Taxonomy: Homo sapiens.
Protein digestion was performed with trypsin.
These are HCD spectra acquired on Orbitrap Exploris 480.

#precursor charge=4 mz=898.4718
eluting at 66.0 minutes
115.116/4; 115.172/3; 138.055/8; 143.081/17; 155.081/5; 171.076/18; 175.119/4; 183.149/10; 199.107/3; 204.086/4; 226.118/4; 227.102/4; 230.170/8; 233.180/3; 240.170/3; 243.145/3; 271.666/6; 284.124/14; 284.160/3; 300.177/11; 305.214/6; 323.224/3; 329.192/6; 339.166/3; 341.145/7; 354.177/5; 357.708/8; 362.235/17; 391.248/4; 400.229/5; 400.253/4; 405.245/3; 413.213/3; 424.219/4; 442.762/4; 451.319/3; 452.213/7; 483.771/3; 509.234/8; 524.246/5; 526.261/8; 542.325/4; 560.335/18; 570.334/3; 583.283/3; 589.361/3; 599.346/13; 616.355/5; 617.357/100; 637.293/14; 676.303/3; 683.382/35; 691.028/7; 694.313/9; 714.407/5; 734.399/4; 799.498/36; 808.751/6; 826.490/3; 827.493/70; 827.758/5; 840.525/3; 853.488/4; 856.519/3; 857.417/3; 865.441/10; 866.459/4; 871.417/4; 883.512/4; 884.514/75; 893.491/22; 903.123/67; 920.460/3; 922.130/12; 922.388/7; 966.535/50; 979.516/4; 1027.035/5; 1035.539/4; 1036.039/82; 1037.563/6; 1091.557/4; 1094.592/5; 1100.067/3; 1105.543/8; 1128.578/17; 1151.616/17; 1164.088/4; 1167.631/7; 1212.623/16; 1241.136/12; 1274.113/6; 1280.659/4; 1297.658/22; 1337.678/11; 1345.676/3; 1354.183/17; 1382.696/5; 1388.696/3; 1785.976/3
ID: (+304.21)-GPTGPIGP(+15.99)P(+15.99)GP(+15.99)AGQP(+15.99)GDK(+304.21)GEGGAP(+15.99)GLP(+15.99)GIAGPR
Match probability: 30%
Other possibilities: another sequence or form (70%)
Interpreted peaks: GP(+15.99)-28 internal at 143.081, GP internal at 155.081, GP(+15.99) internal at 171.076, y1 at 175.119, PT internal at 199.107, AGP internal at 226.118, P(+15.99)P(+15.99) internal at 227.102, GP(+15.99)P(+15.99) internal at 284.124, IGP(+15.99) internal at 284.160, whole tag at 305.214, y3 at 329.192, GP(+15.99)P(+15.99)G internal at 341.145, b1 at 362.235, y4 at 400.229, y10^2 at 483.771, b3-18 at 542.325, b3 at 560.335, y6 at 570.334, a4 at 589.361, b4-18 at 599.346, b4 at 617.357, y7 at 683.382, b5 at 714.407, DK(+304.21)GE internal at 734.399, a6 at 799.498, y23^3 at 808.751, b6 at 827.493, y24^3 at 827.758, y9 at 853.488, a7 at 856.519, y25^3 at 865.441, b7 at 884.514, y26^3 at 903.123, y27^3 at 922.130, y10 at 966.535, y11 at 1037.563, y12 at 1094.592, y13 at 1151.616, b10 at 1167.631, y23^2 at 1212.623, y24^2 at 1241.136, y25^2 at 1297.658, y15 at 1337.678, y26-17^2 at 1345.676, y26^2 at 1354.183, y27^2 at 1382.696